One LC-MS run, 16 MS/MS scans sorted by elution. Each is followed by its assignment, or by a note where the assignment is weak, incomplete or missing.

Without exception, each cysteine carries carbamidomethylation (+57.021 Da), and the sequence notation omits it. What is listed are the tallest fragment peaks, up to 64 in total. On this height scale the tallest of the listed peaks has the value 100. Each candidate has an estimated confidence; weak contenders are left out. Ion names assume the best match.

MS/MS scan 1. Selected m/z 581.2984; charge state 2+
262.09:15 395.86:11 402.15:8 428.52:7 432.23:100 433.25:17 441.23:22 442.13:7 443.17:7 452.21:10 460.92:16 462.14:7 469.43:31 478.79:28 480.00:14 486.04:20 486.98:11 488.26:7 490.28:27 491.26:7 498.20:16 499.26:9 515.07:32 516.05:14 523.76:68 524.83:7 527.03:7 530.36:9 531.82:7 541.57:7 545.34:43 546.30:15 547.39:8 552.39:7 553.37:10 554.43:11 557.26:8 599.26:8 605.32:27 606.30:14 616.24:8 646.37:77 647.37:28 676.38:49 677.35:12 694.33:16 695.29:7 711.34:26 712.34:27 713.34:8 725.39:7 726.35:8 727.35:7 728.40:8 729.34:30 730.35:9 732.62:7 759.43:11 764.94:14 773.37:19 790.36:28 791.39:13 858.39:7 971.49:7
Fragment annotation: b4 402.15, y4 432.23, y4 M+1 433.25, b5-NH3 498.20, b5 515.07, b5 M+1 516.05, y10++ 523.76, y5 545.34, y5 M+1 546.30, b6-NH3 599.26, b6 616.24, y6 646.37, y6 M+1 647.37, b7-H2O 711.34, b7-NH3 712.34, b7-NH3 M+1 713.34, b7 729.34, b7 M+1 730.35, y7 759.43, y9-NH3 971.49
Sequences that fit:
* DGDNLTLPSTK picked at isotope +1 (0.99)
Chemical formula: C48H81N13O20 | Protein: Uncharacterized protein (mhp445, Q600L0) | Order taken from the database: G2-N4, P8-K11

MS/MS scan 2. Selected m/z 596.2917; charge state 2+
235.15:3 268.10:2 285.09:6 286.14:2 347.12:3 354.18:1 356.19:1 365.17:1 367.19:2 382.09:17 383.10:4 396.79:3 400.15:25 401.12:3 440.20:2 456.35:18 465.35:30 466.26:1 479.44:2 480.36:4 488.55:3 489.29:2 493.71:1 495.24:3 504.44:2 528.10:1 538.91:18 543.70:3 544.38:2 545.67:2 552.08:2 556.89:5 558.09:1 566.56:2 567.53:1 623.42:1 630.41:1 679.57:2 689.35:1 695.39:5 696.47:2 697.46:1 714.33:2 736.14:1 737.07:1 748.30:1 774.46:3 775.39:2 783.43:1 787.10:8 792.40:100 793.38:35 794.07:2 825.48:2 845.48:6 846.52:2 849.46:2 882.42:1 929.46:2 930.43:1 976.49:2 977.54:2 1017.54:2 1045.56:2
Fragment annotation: a2 235.15, y3 367.19, b3-H2O 382.09, y7++ 396.79, b3 400.15, b3 M+1 401.12, y8-H2O++ 456.35, y8++ 465.35, y4 495.24, y9++ 538.91, y6 695.39, y6 M+1 696.47, y7-H2O 774.46, y7 792.40, y7 M+1 793.38, y8 929.46, y8 M+1 930.43, b9 1045.56
Sequences that fit:
* DFHPSIQGYK (0.99)
Chemical formula: C55H78N14O16 | Mass error: -2.7 ppm | Protein: Surface lipoprotein (p65, Q5ZZN0) | Order taken from the database: S5-I6, G8-Y9

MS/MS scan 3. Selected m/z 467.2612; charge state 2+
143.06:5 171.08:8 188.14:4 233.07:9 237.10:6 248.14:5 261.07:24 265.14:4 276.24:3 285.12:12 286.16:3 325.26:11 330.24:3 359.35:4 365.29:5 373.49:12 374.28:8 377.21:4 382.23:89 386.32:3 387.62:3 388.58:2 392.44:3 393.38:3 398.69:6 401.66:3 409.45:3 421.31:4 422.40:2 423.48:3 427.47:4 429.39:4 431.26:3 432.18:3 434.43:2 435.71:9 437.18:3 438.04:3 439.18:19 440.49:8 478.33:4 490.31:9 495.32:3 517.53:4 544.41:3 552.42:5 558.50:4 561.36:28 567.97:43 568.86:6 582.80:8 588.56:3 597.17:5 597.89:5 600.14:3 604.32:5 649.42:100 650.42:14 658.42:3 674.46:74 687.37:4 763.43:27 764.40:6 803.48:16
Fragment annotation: a2 143.06, b2 171.08, y2 276.24, b3 285.12, y5++ 325.26, b4-NH3 365.29, y6-H2O++ 373.49, b4 382.23, y3-H2O 421.31, y3 439.18, b5-NH3 478.33, b5 495.32, y4 552.42, y5 649.42, y5 M+1 650.42, b6 658.42, y6 763.43, y6 M+1 764.40
Sequences that fit:
* GLNPLYTR (0.99)
Chemical formula: C42H68N12O12 | Mass error: -0.1 ppm | Protein: Uridine phosphorylase (deoD, Q601A5) | Order taken from the database: G1-L2, T7-R8

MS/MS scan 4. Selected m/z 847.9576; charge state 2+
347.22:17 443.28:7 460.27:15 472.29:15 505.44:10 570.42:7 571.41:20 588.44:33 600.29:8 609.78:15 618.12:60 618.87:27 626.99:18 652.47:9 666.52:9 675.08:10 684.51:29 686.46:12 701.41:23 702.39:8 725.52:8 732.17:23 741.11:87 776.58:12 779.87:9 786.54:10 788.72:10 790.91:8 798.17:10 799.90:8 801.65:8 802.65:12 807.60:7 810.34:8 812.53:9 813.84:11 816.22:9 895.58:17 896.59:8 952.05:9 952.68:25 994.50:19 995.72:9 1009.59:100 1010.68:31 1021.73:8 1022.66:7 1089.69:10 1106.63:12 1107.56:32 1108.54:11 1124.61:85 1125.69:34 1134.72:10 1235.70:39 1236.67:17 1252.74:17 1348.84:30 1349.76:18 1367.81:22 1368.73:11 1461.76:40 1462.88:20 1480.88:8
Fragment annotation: y3 347.22, y4 460.27, y10++ 505.44, y5-H2O 570.42, b5 or y5-NH3 571.41, y5 588.44, y12++ 626.99, b13++ 675.08, y6-NH3 or y13++ 684.51, b6 686.46, y6 701.41, y6 M+1 702.39, b7-H2O 725.52, y14++ 741.11, y8 895.58, y8 M+1 896.59, y9 952.68, b10 994.50, y10 1009.59, y10 M+1 1010.68, y11-H2O 1106.63, b11 1107.56, b11 M+1 1108.54, y11 1124.61, y11 M+1 1125.69, b12 1235.70, b12 M+1 1236.67, y12 1252.74, b13 1348.84, y13 1367.81, y13 M+1 1368.73, b14 1461.76, b14 M+1 1462.88, y14 1480.88
Sequences that fit:
* TLLDQN(+0.98)GGGHIQIISK (0.99)
Chemical formula: C73H123N21O25 | Mass error: +0.4 ppm | Protein: Pyruvate kinase (pyk, Q601E7) | Order taken from the database: T1-L2, G9-H10, S15-K16

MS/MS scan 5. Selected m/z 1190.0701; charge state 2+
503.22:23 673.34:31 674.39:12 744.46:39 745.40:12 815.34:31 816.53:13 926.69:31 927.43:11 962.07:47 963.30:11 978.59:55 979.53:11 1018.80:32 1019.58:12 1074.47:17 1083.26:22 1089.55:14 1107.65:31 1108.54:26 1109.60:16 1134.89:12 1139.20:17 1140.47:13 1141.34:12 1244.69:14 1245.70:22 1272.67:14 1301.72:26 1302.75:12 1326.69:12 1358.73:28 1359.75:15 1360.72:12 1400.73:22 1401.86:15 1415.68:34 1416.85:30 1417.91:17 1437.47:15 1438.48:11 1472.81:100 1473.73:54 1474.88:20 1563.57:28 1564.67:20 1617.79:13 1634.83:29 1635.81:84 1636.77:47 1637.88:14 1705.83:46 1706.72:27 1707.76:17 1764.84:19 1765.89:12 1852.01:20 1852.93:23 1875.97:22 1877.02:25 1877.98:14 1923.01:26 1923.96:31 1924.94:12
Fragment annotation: y4 503.22, y6 673.34, y6 M+1 674.39, y7 744.46, y7 M+1 745.40, y8 815.34, y8 M+1 816.53, y18++ 926.69, y19++ 962.07, y9 978.59, y9 M+1 979.53, y20++ 1018.80, y21++ 1083.26, y10-H2O 1089.55, y10 1107.65, y10 M+1 1108.54, y11 1244.69, y12 1301.72, y12 M+1 1302.75, y13 1358.73, y13 M+1 1359.75, b14 1400.73, b14 M+1 1401.86, y14 1415.68, y14 M+1 1416.85, y15 1472.81, y15 M+1 1473.73, b16-NH3 or y16-H2O 1617.79, b16 1634.83, y16 1635.81, y16 M+1 1636.77, b17 1705.83, b17 M+1 1706.72, y17 1764.84, y17 M+1 1765.89, y18 1852.01, y18 M+1 1852.93, b19 1875.97, b19 M+1 1877.02, y19 1923.01, y19 M+1 1923.96
Sequences that fit:
* VNEIASEYGGGGHEYAAGINLEK picked at isotope +1 (0.98)
Chemical formula: C103H156N28O37 | Protein: Uncharacterized protein (mhp005, Q602E5) | Order taken from the database: V1-N2, G18-I19, N20-K23

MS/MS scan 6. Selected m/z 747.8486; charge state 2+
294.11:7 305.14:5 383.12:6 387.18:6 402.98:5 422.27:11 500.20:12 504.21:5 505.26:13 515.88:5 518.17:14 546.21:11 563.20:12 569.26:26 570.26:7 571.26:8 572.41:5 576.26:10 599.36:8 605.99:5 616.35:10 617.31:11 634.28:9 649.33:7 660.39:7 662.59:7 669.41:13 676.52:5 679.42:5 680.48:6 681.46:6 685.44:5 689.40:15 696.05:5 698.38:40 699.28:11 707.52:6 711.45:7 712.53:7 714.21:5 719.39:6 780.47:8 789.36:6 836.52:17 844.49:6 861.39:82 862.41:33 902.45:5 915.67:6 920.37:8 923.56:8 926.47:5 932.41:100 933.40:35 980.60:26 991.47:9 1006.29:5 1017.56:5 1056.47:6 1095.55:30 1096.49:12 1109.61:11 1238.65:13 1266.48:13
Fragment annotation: y2 294.11, b4-NH3 383.12, y4 422.27, b5-NH3 546.21, b5 563.20, y5 569.26, y5 M+1 570.26, b6-NH3 617.31, b6 634.28, y6 698.38, y6 M+1 699.28, y7 861.39, y7 M+1 862.41, b8 926.47, y8 932.41, y8 M+1 933.40, b9-NH3 1056.47, y9 1095.55, y9 M+1 1096.49, y11 1266.48
Sequences that fit:
* LDGNYAYEFGAFK (0.99)
Chemical formula: C71H95N15O21 | Mass error: -0.0 ppm | Protein: Protein p97 cilium adhesin (P97, Q601L9) | Order taken from the database: L1-D2, G3-N4, G10-A11, F12-K13

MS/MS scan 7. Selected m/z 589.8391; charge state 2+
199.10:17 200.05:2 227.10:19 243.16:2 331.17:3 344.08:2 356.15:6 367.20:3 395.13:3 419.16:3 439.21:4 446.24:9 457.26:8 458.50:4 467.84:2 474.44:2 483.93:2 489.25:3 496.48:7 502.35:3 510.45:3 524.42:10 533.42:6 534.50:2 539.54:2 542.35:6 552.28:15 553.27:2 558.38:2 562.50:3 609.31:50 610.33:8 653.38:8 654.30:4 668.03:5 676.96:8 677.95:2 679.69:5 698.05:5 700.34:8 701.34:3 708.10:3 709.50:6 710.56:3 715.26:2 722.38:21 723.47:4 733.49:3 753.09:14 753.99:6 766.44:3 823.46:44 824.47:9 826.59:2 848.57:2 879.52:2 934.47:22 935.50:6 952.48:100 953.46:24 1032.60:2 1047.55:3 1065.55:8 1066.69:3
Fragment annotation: a2 199.10, b2 227.10, y3 331.17, b3 356.15, b4-H2O 439.21, y4 446.24, b4 457.26, y9-H2O++ 524.42, a5 542.35, b5-H2O 552.28, b5-H2O M+1 553.27, y5 609.31, y5 M+1 610.33, y6 722.38, y6 M+1 723.47, b6 733.49, y7 823.46, y7 M+1 824.47, y8-H2O 934.47, y8 952.48, y8 M+1 953.46, b9 1032.60, y9-H2O 1047.55, y9 1065.55, y9 M+1 1066.69
Sequences that fit:
* ILETLYDLAK (0.99)
Chemical formula: C55H91N11O17 | Mass error: +3.6 ppm | Protein: Protein p97 cilium adhesin (P97, Q601L9) | Order taken from the database: L8-A9

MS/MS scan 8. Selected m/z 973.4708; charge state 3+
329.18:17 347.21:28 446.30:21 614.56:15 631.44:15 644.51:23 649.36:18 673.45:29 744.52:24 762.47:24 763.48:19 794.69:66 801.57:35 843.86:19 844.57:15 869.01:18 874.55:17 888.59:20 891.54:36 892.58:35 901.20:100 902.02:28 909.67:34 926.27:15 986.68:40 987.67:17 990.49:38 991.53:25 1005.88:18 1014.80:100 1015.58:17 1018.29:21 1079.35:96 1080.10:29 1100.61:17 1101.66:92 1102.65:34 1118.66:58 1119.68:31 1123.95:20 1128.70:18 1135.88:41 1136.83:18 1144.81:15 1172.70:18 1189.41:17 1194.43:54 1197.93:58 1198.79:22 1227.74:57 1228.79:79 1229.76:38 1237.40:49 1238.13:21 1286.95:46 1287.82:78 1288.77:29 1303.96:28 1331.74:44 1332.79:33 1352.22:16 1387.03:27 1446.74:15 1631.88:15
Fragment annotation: y3 347.21, y4 446.30, b6-H2O 631.44, y11++ 644.51, b6 649.36, y6 673.45, b7-H2O 744.52, b7 762.47, y14++ 794.69, y7 801.57, y15++ 843.86, b8 891.54, y16++ 901.20, b16++ 909.67, y9 986.68, y9 M+1 987.67, b9 990.49, b9 M+1 991.53, y18++ 1014.80, y19++ 1079.35, b10-H2O 1100.61, y10 1101.66, y10 M+1 1102.65, b10 1118.66, b10 M+1 1119.68, b20++ 1123.95, y20++ 1135.88, b22++ 1237.40, b23++ 1286.95, y11 1287.82, y11 M+1 1288.77, b12 1331.74, b12 M+1 1332.79, b25++ 1387.03, b13 1446.74, b15 1631.88
Sequences that fit:
* FEGTDVIEVQNVN(+0.98)GQWDGQQNLVEAK (0.90)
Chemical formula: C126H192N34O46 | Mass error: +6.0 ppm | Protein: ABC transporter ATP binding protein (mhp611, Q5ZZU6) | Order taken from the database: F1-V6, G14-Q15, G18-Q19, N21-L22, E24-A25

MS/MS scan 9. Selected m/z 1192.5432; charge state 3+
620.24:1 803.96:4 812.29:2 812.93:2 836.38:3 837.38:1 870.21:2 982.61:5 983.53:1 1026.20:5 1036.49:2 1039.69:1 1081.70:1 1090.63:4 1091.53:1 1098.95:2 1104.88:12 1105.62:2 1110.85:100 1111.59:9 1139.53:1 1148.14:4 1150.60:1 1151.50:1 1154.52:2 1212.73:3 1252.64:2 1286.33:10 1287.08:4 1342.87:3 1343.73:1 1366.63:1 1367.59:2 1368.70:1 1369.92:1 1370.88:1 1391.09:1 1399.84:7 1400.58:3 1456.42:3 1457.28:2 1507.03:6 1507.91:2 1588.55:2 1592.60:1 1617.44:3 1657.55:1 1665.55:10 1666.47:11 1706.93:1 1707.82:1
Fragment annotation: y7 836.38, y7 M+1 837.38, y17++ 982.61, y18++ 1026.20, y19++ 1090.63, y29-H2O+++ or y29-NH3+++ 1104.88, y29+++ 1110.85, y20++ 1148.14, y30+++ 1154.52, y21++ 1212.73, y22++ 1286.33, y23++ 1342.87, y12 1367.59, y12 M+1 1368.70, y24++ 1399.84, y25++ 1456.42, y26++ 1507.03, y29++ 1665.55
Sequences that fit:
* LMPGYTINLFEDESPQDQKDSETVSENTEEK picked at isotope +2 (0.70)
* LMPGYTIN(+0.98)LFEDESPQDQKDSETVSENTEEK picked at isotope +1 (0.20)
The 1 Da shift has two readings: isotope or deamidation.
Protein: Large ribosomal subunit protein uL23 (rplW, Q601L3)

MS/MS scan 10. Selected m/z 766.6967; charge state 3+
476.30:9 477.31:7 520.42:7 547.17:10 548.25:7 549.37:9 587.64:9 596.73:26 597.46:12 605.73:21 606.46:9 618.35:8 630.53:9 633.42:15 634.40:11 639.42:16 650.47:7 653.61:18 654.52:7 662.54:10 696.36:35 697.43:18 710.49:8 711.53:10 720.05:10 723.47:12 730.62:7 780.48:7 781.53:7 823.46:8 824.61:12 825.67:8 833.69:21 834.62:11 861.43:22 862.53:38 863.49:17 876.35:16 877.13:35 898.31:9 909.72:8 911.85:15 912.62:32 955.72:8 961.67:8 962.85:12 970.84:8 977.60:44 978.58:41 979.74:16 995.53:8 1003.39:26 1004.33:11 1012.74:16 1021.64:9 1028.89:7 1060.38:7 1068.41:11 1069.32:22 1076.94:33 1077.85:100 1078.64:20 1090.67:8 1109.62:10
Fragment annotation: y4 476.30, y11++ 596.73, y6 618.35, b6 633.42, b12++ 662.54, y13++ 711.53, b7 780.48, y15++ 833.69, y8 862.53, y8 M+1 863.49, y16++ 898.31, b18++ 962.85, b20++ 1076.94
Sequences that fit:
* GLGIYEFPDDESIDQ(+0.98)AATVEK (0.90)
Chemical formula: C101H152N22O39 | Mass error: +4.2 ppm | Protein: PB1 domain-containing protein (mhp683, Q5ZZM4) | Order taken from the database: G1-Y5, E11-S12, D14-Q15, V19-E20

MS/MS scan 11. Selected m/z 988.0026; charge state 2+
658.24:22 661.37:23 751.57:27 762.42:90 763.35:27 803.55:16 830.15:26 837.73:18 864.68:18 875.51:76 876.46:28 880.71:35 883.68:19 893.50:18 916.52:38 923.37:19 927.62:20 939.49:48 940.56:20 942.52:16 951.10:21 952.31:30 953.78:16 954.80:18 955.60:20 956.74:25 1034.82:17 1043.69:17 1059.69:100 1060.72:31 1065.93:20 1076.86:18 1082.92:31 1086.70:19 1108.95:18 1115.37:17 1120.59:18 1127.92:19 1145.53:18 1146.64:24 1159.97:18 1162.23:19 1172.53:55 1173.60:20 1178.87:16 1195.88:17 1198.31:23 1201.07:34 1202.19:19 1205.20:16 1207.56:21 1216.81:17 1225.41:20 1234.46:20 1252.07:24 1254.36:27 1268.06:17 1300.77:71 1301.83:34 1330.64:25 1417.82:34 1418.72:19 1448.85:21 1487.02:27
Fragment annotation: b7-NH3 658.24, y5 661.37, y6 762.42, y6 M+1 763.35, b8 803.55, y7 875.51, y7 M+1 876.46, y16++ 880.71, b9 916.52, y9 1059.69, y9 M+1 1060.72, y10 1172.53, y10 M+1 1173.60, y11 1300.77, y11 M+1 1301.83
Sequences that fit:
* NTGN(+0.98)TSVQIALLTEDIER (0.45)
* N(+0.98)TGNTSVQIALLTEDIER (0.30)
* something else (0.25)
The fragments leave the site open.

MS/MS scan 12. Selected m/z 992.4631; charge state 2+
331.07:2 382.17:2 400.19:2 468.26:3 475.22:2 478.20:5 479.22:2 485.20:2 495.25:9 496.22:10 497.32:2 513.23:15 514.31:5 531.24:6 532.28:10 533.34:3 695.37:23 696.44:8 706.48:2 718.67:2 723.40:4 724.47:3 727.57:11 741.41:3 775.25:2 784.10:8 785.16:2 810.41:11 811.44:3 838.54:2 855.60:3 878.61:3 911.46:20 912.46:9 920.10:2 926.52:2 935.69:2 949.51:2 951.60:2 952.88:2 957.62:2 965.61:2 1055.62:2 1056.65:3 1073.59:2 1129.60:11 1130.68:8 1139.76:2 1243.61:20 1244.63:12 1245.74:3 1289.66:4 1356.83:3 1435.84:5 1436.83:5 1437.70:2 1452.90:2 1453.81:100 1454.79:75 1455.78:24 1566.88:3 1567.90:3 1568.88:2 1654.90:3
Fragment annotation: b3 331.07, b4-H2O 400.19, y3 475.22, b5-H2O 513.23, b5 531.24, y4 532.28, y4 M+1 533.34, y5 695.37, y5 M+1 696.44, b7-H2O 723.40, y12++ 727.57, b7 741.41, y13++ 784.10, y6 810.41, y6 M+1 811.44, b8-NH3 838.54, b8 855.60, y7 911.46, y7 M+1 912.46, y16-H2O++ 926.52, y16++ 935.69, b10-H2O 1055.62, b10-NH3 1056.65, b10 1073.59, y9 1129.60, y9 M+1 1130.68, y10 1243.61, y10 M+1 1244.63, b12 1289.66, y11 1356.83, y12 1453.81, y12 M+1 1454.79, y13 1566.88, y13 M+1 1567.90
Sequences that fit:
* NN(+0.98)TSLPINFATDYGWNR (0.65)
* N(+0.98)NTSLPINFATDYGWNR (0.30)
The fragments leave the site open.
Protein: Uncharacterized protein (mhp385, Q600R9)

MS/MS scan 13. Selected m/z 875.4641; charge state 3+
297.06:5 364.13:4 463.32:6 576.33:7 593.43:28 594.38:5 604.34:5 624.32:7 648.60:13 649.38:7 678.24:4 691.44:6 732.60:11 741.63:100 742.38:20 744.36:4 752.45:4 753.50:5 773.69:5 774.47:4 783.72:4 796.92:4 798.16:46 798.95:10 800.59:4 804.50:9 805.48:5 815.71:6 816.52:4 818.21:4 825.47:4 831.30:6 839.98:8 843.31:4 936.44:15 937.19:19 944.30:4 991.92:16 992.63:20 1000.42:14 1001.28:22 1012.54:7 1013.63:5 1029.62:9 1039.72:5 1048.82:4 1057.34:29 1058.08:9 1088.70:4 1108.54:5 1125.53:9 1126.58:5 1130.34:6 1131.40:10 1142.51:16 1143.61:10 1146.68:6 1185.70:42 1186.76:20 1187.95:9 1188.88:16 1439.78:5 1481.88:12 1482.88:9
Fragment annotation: b3 364.13, y4 463.32, y5 576.33, y11++ 593.43, b5 624.32, y12-H2O++ 648.60, y6 691.44, y14-H2O++ 732.60, y14++ 741.63, b6 752.45, b14++ 796.92, y15++ 798.16, y7 804.50, y7 M+1 805.48, y17++ 936.44, y18++ 1000.42, b8-NH3 1012.54, b8 1029.62, y19++ 1057.34, y10 1088.70, b9-NH3 1125.53, b9-NH3 M+1 1126.58, b9 1142.51, b9 M+1 1143.61, y11 1185.70, y11 M+1 1186.76, y14 1481.88, y14 M+1 1482.88
Sequences that fit:
* FTDFLQNYIPAQPGNIIDISTKK picked at isotope +1 (0.90)
Chemical formula: C121H187N29O36 | Protein: tRNA-specific 2-thiouridylase MnmA (mnmA, Q600M2) | Order taken from the database: F1-D3, N7-Y8, P10-Q12, N15-I16, S20-K23

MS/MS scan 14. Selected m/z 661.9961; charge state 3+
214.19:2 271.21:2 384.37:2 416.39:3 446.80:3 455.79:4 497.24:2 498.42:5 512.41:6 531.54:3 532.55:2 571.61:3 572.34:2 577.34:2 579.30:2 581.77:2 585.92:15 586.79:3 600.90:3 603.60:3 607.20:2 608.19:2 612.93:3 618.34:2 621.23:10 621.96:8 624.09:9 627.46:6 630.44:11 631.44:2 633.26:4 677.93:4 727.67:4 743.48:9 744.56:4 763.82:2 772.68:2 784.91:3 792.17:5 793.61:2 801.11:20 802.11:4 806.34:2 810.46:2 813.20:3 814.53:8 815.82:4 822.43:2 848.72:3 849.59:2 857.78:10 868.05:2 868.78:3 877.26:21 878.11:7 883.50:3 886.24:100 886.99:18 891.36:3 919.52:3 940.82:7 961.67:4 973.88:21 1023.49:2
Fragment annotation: b2 214.19, b3 271.21, y4 416.39, b9++ 455.79, b10++ 512.41, b11++ 585.92, b12++ 621.23, y6 630.44, y6 M+1 631.44, b13++ 677.93, y7 743.48, y7 M+1 744.56, b15++ 784.91, y15++ 801.11, b8-NH3 806.34, y8 814.53, y16++ 857.78, y17-H2O++ or y17-NH3++ 877.26, y17++ 886.24, b18++ 919.52, y9 961.67, b10 1023.49
Sequences that fit:
* NVGIGNDDSLFALVDGIVK, carrying a calcium ion in place of two protons (+37.947 Da) at an undetermined site (0.90)
Protein: Large ribosomal subunit protein bL27 (rpmA, Q601F3)

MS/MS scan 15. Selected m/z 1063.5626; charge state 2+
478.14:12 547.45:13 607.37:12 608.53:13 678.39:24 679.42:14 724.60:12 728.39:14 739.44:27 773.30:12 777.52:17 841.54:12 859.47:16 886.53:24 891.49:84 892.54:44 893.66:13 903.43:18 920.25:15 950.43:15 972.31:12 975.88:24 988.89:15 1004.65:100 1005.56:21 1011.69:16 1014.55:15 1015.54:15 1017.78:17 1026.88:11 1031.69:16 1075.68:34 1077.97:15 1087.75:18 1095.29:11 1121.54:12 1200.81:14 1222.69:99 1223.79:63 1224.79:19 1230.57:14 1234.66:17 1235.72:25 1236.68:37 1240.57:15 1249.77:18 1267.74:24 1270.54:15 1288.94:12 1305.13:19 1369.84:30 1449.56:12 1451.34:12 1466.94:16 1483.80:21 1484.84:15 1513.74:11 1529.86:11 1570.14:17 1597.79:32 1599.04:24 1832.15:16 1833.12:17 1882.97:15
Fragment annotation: y5 607.37, y6 678.39, a7 728.39, b7-NH3 739.44, y7 777.52, b8-NH3 886.53, y8 891.49, y8 M+1 892.54, b8 903.43, y9 1004.65, y9 M+1 1005.56, y10 1075.68, b10 1121.54, y11 1222.69, y11 M+1 1223.79, b11 1234.66, y12 1369.84, y13 1483.80, y13 M+1 1484.84, y14 1597.79
Sequences that fit:
* IIETANNFFALNVAEAIFK picked at isotope +1 (0.85)
* something else (0.15)
Chemical formula: C100H153N23O28 | Protein: ABC transporter ATP binding protein (mhp611, Q5ZZU6) | Order taken from the database: I1-A5, E15-K19

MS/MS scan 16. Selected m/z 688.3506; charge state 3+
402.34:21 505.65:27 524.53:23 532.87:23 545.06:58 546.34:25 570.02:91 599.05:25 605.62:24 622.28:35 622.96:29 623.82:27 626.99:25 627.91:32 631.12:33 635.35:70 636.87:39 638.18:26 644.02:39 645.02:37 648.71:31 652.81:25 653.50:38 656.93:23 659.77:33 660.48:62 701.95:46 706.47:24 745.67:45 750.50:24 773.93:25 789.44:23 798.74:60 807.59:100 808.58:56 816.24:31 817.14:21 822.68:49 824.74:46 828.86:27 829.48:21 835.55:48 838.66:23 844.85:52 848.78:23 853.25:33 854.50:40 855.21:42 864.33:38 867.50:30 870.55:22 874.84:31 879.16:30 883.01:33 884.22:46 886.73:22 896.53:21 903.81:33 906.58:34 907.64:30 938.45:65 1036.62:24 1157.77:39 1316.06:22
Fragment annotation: b10-H2O++ 570.02, y11++ 635.35, y6 660.48, b12++ 701.95, b13-H2O++ 750.50, y7-H2O 789.44, y7 807.59, y7 M+1 808.58, b15++ 844.85, y8 906.58
Sequences that fit:
* STTVYQLYAEVFDGLIDK picked at isotope +1 (0.85)
* something else (0.15)
Chemical formula: C95H144N20O31 | Protein: PDxFFG protein (mhp165, Q601N7) | Order taken from the database: S1-L7, Y8-E10, D13-L15, I16-K18

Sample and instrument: Organisms in this study: Mesomycoplasma hyopneumoniae 232 and Mycoplasma feriruminatoris. Experimental condition: strain: 232; material: cells; medium: Hayflick medium without glucose with 0.5% sodium pyruvate; time: 48 h growth. Digestion: trypsin. These are CID spectra acquired on LTQ Orbitrap Velos. The fragment scans are low resolution (about ±0.5 m/z).